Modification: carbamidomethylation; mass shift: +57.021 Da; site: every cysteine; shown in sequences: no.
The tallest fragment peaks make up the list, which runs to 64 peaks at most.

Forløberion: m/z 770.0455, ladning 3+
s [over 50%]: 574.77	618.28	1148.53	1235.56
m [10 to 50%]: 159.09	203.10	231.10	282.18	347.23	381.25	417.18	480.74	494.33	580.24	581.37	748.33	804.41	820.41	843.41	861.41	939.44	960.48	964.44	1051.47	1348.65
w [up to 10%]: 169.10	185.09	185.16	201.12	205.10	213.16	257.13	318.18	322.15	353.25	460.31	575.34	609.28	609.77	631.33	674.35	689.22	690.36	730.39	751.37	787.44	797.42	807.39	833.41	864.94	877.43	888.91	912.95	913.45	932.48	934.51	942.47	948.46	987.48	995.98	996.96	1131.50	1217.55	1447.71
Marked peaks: 1148.53: y10, 574.77: y10^2+, 1235.56: y11, 618.28: y11^2+, 960.48: b8, 861.41: b7, 231.10: b2, 159.09: immonium W, 203.10: a2, 417.18: b3, 381.25: int PALV, 1051.47: y9, 282.18: int PAL, 1348.65: y12, 580.24: b4, 964.44: y8, 804.41: y7, 581.37: int PALVIS, 347.23: y3, 748.33: b6, 843.41: b7-H2O, 494.33: int PALVI, 213.16: int LV, 1131.50: y10-NH3, 864.94: y16^2+, 185.09: int SP, 169.10: int PA, 460.31: y4, 932.48: a8, 942.47: b8-H2O, 201.12: int IS, 575.34: y5, 689.22: int PSCNDD, 1447.71: y13, 185.16: int LV-CO, 690.36: y6, 609.28: y11-H2O^2+, 609.77: y11-NH3^2+, 1217.55: y11-H2O
First choice: TEWYPALVISPSCNDDITVK
Estimated confidence: very high
Other contenders: none in contention
Elemental formula: C103H158N24O34S
Calculated monoisotopic mass: 2307.1093 Da
Mass error: +2.3 ppm
Matched intensity: 83%
Backbone bonds with an ion: 15 of 19
Protein's organism: Homo sapiens
Order taken from the database: T1-E2, P5-A6, T18-K20

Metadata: organism=Homo sapiens. Protein digestion was performed with trypsin. Fragmented by HCD.